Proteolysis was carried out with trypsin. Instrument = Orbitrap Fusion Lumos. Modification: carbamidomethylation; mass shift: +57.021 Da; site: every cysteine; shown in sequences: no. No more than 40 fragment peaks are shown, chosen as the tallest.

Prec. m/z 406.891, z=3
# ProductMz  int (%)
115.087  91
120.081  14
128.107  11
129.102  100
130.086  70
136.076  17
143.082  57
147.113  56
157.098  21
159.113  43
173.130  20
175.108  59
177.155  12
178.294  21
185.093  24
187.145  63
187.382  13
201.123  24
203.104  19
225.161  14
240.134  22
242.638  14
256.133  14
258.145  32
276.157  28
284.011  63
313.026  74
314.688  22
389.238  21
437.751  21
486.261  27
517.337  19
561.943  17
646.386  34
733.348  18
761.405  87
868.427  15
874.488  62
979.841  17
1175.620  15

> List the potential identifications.
AATTLDEKIEK, confident, 99%

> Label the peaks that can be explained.
129.102: y1-H2O; 115.087: a2; 761.405: y6; 130.086: y1-NH3; 874.488: y7; 175.108: internal TT-CO; 143.082: b2; 147.113: y1; 646.386: y5; 258.145: y2-H2O; 276.157: y2; 486.261: internal LDEK; 185.093: internal TT-H2O; 314.688: y5-H2O(2+); 437.751: y7(2+); 389.238: y3; 203.104: internal TT; 517.337: y4

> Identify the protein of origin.
Probable ATP-dependent RNA helicase DDX27 (DDX27, Q96GQ7), residues 82 to 92.

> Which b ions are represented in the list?
b2.

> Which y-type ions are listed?
y1, y2, y3, y4, y5, y6 and y7.